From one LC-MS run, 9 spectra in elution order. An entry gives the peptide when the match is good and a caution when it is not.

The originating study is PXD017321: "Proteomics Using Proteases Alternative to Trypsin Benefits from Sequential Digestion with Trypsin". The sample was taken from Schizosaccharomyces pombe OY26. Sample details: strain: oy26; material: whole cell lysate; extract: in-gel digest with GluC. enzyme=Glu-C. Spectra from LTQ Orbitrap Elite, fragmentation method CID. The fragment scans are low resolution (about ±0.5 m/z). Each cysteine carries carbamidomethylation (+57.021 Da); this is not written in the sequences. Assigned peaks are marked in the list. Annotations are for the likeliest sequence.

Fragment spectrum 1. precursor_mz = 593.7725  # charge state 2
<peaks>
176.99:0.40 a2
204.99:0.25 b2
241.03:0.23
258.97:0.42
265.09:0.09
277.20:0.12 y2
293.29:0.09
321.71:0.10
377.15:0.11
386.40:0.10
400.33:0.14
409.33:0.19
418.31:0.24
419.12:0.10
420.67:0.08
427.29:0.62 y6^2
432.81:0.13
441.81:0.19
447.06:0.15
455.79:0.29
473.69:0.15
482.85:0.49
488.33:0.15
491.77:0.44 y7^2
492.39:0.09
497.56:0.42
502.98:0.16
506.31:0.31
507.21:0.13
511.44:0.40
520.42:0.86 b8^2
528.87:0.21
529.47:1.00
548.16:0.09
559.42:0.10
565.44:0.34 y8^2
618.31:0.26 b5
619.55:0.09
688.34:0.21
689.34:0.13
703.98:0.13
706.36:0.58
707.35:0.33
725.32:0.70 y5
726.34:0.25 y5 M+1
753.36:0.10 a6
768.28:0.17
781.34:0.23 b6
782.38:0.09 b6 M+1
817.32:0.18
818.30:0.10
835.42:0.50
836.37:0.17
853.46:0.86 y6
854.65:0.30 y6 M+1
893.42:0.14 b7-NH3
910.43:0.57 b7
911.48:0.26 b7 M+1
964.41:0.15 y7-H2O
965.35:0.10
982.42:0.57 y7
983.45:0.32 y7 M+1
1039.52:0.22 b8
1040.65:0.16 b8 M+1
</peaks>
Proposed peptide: GFEKRYEEE (confidence 99%)
Matched intensity: 48%
Neutral mass: 1185.530 Da
Residues the ladder does not order: none

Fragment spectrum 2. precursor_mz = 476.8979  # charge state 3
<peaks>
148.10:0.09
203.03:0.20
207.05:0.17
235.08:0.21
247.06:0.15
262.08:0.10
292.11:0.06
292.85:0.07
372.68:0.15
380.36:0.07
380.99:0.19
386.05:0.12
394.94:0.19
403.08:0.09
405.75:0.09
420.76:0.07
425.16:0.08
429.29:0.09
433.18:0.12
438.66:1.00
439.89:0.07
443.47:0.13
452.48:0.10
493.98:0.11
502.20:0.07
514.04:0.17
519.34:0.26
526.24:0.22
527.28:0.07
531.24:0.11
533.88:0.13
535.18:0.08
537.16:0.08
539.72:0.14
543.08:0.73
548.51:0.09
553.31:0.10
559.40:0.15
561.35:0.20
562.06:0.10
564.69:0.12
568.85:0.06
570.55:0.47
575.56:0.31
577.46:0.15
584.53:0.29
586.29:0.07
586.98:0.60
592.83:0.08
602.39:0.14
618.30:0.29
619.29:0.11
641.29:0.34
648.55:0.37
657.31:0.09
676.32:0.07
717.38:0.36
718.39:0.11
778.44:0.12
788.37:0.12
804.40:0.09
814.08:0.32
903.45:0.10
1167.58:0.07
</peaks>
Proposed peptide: no confident match
Neutral mass: 1427.672 Da

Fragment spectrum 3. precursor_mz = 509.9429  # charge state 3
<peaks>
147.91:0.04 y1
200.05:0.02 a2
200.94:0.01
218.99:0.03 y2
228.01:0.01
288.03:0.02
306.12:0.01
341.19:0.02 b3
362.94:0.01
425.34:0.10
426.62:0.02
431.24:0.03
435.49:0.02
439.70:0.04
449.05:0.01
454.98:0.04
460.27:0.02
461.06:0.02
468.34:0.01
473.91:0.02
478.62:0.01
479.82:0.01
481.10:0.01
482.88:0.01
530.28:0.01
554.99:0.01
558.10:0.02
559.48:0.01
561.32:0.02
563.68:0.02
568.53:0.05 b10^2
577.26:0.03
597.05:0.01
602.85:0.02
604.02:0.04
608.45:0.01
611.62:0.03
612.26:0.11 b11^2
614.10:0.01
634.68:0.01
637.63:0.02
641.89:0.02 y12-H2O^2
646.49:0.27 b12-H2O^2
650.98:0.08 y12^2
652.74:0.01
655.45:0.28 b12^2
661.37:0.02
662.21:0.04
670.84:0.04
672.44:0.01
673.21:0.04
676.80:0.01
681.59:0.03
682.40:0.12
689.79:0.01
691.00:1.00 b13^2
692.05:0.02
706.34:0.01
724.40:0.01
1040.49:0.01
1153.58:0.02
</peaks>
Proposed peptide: NIIKNARPDLSSAE (confidence 95%)
Matched intensity: 63%
Neutral mass: 1526.807 Da
Residues the ladder does not order: N1-I2, K4-L10

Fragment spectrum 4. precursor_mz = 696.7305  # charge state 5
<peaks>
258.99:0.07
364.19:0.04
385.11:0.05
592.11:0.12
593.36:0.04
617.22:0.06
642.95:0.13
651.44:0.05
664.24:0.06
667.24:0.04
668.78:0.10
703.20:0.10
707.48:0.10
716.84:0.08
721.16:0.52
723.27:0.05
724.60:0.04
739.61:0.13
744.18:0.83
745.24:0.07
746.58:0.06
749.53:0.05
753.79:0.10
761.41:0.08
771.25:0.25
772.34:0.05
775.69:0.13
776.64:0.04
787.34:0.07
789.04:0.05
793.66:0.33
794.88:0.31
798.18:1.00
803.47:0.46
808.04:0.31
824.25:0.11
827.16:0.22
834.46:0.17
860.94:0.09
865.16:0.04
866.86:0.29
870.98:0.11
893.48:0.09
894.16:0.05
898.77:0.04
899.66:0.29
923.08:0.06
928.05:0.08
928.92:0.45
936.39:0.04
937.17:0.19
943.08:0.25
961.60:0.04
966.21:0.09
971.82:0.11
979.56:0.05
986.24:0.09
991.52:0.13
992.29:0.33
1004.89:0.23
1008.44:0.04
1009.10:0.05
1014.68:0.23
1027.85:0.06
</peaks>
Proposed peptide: no reliable match
Neutral mass: 3478.616 Da

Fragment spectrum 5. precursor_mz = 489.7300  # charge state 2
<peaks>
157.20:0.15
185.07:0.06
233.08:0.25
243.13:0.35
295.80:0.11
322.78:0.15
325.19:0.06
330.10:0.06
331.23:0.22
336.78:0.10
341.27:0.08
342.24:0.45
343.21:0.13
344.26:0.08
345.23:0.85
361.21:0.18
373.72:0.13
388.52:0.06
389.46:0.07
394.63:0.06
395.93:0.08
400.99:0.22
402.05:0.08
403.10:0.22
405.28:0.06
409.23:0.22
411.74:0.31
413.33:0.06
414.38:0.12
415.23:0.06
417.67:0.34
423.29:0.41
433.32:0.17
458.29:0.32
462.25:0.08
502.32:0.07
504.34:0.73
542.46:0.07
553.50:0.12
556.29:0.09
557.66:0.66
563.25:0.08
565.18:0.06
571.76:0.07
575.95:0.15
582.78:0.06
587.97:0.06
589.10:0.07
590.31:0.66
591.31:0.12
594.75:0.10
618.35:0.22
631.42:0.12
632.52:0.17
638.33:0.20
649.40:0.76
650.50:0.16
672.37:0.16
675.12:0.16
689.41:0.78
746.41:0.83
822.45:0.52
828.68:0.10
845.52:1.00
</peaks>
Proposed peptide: not identified
Neutral mass: 977.445 Da

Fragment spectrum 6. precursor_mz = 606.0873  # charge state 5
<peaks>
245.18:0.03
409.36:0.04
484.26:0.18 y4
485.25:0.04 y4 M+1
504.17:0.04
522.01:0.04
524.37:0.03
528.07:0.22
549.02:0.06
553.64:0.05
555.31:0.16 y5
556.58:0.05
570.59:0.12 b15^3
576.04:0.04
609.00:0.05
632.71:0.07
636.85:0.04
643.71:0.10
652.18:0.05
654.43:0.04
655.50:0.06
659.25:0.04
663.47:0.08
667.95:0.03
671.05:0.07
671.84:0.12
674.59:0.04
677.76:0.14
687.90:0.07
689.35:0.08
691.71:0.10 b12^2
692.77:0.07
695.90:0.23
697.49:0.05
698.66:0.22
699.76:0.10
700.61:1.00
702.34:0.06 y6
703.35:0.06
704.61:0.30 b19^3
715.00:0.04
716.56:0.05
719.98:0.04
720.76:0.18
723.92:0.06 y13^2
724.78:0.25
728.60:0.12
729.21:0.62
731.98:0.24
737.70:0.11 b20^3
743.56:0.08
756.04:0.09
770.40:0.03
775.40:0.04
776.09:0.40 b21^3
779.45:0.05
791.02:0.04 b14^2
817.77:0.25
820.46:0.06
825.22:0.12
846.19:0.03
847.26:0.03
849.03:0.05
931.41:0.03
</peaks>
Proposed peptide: IHADGKKLQVMCQAQDADTVDFAAQHE (confidence 90%)
Matched intensity: 21%
Neutral mass: 3025.400 Da
Residues the ladder does not order: I1-C12, Q13-A14, D16-T19, A24-E27

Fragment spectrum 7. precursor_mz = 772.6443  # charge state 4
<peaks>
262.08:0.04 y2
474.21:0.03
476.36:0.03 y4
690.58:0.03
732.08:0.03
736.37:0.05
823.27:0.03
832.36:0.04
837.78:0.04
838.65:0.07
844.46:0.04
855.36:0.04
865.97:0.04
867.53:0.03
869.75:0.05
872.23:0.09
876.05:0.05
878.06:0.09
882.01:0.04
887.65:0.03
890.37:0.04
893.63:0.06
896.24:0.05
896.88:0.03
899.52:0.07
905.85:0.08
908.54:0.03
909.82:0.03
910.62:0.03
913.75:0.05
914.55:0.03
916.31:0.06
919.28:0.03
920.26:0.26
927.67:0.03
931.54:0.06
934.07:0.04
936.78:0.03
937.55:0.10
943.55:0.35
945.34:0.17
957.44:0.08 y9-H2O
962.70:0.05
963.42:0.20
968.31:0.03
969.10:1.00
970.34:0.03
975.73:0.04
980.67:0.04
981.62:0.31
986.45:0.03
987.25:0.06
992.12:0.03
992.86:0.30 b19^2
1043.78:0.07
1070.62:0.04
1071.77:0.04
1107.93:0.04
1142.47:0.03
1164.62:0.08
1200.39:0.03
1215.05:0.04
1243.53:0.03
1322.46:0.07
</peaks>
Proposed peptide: IAASDSNSLNDDQRKALQGKDAVLTTLNE (confidence 90%)
Matched intensity: 9%
Neutral mass: 3086.548 Da
Residues the ladder does not order: I1-G19, K20-T25, T26-L27, N28-E29

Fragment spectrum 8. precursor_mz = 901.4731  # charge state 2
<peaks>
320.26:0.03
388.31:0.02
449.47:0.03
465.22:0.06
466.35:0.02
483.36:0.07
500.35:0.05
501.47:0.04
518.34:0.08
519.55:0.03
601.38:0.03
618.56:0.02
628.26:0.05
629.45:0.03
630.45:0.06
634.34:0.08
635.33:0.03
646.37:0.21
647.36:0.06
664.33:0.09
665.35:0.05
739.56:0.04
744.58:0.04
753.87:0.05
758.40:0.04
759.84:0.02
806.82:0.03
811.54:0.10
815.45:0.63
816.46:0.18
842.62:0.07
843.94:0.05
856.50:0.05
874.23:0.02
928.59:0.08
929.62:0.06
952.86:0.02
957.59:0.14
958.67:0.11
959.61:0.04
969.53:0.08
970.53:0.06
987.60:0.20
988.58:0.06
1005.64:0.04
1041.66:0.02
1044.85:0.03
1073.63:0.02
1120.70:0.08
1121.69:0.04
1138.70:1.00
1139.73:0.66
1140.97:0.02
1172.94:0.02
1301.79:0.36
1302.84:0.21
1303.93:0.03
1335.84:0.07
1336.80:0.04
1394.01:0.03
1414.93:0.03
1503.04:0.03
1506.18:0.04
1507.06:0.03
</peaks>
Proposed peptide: none found
Neutral mass: 1800.932 Da

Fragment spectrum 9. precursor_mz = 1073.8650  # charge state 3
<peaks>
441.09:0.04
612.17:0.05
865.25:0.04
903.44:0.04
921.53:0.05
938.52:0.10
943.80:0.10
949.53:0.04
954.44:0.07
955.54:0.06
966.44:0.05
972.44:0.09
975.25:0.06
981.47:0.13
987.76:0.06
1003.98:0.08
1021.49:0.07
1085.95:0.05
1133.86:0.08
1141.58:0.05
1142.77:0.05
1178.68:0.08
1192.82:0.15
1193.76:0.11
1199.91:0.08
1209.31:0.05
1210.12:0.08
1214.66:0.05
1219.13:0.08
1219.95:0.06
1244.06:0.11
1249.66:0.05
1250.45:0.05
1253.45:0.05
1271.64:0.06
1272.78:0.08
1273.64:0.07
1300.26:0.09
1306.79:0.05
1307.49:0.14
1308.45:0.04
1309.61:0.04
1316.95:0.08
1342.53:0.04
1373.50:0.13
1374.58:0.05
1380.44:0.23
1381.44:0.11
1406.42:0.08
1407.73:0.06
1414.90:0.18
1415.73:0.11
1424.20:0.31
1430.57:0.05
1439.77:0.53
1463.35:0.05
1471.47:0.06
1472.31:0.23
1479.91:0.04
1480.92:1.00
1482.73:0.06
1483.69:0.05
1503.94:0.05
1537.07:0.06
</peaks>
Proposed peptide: no peptide assigned
Neutral mass: 3218.573 Da